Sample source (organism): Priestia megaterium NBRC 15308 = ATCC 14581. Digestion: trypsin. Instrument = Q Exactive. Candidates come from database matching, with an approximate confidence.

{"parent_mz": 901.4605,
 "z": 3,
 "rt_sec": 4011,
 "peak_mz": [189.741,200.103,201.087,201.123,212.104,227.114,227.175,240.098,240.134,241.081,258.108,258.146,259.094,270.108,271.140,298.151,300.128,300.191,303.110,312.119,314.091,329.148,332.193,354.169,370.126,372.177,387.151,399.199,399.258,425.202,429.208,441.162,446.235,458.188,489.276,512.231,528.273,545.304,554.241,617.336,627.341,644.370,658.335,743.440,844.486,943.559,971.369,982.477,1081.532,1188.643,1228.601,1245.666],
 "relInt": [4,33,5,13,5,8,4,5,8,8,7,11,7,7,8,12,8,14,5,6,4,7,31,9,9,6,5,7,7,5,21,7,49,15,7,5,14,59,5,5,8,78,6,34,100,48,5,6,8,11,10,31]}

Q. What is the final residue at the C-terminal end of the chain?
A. Lysine [K].

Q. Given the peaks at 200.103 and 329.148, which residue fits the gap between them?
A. Gap 129.045: glutamate (E), residue mass 129.043.

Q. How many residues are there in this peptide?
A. Peptide length = 27 residues.

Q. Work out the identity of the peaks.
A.
332.19: y3+
446.24: y4+
545.30: y5+
644.37: y6+
743.44: y7+
844.49: y8+
943.56: y9+
1188.64: y12+
1245.67: y13+
200.10: b2+
329.15: b3+
458.19: b4+
1228.60: b11+
258.15: y2-NH3+
429.21: y4-NH3+
528.27: y5-NH3+
627.34: y6-NH3+
312.12: b3-NH3+
441.16: b4-NH3+
554.24: b5-NH3+
982.48: b9-H2O+
201.09: internal AE
201.12: internal TV
240.10: internal QE-H2O
241.08: internal EE-H2O
258.11: internal QE
259.09: internal EE
271.14: internal VNG
300.13: internal NGQ
300.19: internal VTV
303.11: internal GGGM
372.18: internal EEL
387.15: internal QEE
399.20: internal VNGQ
399.26: internal VTVV

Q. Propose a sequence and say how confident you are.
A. AQEELAEKTVEGTAGGGMVTVVVNGQK, 99%

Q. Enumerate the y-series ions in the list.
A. y3, y4, y5, y6, y7, y8, y9, y12 and y13.